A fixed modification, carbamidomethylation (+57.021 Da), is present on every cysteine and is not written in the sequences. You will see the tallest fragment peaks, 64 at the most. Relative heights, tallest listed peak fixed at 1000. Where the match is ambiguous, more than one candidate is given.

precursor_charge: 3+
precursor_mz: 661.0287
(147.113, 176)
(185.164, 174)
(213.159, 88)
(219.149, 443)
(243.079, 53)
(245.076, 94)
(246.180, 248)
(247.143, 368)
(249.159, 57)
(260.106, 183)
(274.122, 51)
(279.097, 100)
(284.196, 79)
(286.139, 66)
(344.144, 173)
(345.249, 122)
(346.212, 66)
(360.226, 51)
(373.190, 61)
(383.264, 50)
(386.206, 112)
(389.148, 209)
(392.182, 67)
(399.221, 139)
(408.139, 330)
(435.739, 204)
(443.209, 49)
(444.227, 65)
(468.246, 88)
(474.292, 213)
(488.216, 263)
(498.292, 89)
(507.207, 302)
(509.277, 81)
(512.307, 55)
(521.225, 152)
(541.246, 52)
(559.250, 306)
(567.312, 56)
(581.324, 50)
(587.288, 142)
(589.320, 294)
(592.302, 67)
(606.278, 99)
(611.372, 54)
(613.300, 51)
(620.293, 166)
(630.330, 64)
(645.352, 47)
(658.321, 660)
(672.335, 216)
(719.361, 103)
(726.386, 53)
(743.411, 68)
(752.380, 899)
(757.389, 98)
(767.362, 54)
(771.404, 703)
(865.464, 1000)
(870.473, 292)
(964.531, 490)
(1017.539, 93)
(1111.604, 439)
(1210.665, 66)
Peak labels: {"147.11": "y1 +K", "246.18": "y2 +V", "345.25": "y3 +V", "474.29": "y4 +E", "589.32": "y5 +D", "752.38": "y6 +Y", "865.46": "y7 +I", "964.53": "y8 +V", "1111.60": "y9 +F", "1210.67": "y10 +V", "260.11": "b2 +VC", "373.19": "b3 +L", "488.22": "b4 +D", "587.29": "b5 +V", "658.32": "b6 +A", "771.40": "b7 +I", "870.47": "b8 +V", "1017.54": "b9 +F", "630.33": "a6", "743.41": "a7", "185.16": "int(IV-CO)", "213.16": "int(IV)", "219.15": "int(VF-CO)", "245.08": "int(DE)", "247.14": "int(VF)", "274.12": "int(CL)", "279.10": "int(YD)", "284.20": "int(VAI)", "286.14": "int(DVA)", "344.14": "int(DEV)", "346.21": "int(VFV)", "360.23": "int(IVF)", "383.26": "int(VAIV)", "389.15": "int(CLD)", "392.18": "int(IYD)", "399.22": "int(LDVA)", "408.14": "int(YDE)", "443.21": "int(DEVV)", "507.21": "int(YDEV)", "521.23": "int(IYDE)"}
Sequences that fit:
1. VCLDVAIVFVIYDEVVK [0.99]
Formula: C93H149N19O26S; Calculated mass: 1980.0642 Da; Error: +0.0 ppm; Share of listed intensity explained: 81%; Backbone bonds with an ion: 15 of 16; From protein: Tricarboxylate transport protein, mitochondrial (SLC25A1, P53007); Precursor neutral mass: 1980.064 Da

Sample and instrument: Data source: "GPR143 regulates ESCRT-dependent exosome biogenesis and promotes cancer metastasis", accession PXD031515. The sample was obtained from Homo sapiens. The instrument was Q Exactive.